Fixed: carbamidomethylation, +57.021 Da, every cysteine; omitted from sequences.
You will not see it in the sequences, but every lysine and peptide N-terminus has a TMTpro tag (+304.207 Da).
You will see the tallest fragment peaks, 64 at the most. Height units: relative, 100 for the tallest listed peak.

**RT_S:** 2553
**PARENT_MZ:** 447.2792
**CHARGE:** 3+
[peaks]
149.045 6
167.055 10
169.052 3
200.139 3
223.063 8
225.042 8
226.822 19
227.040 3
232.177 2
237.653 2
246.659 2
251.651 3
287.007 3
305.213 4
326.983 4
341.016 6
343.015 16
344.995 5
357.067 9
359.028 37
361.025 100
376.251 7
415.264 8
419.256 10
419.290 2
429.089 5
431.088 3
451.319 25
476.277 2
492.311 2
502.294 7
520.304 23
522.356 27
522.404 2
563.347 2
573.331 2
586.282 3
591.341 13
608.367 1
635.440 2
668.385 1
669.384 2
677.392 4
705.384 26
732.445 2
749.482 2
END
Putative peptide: NTANIAK
ID confidence: high, 99%
Modifications: only the fixed ones; Chemical formula: C46[13C]14H104N12[15N]4O17; Error: +3.1 ppm; Matched intensity: 34%; Backbone bonds with an ion: 6 of 6; Precursor neutral mass: 1338.816 Da
Fragment matches: 522.356 -> y2; 705.384 -> b4; 451.319 -> y1; 520.304 -> b2; 591.341 -> b3; 419.256 -> b1; 502.294 -> b2-H2O; 305.213 -> whole tag; 677.392 -> a4; 492.311 -> a2; 635.440 -> y3; 563.347 -> a3; 749.482 -> y4; 573.331 -> b3-H2O

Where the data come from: Digested with trypsin. The spectra were recorded on Orbitrap Fusion Lumos.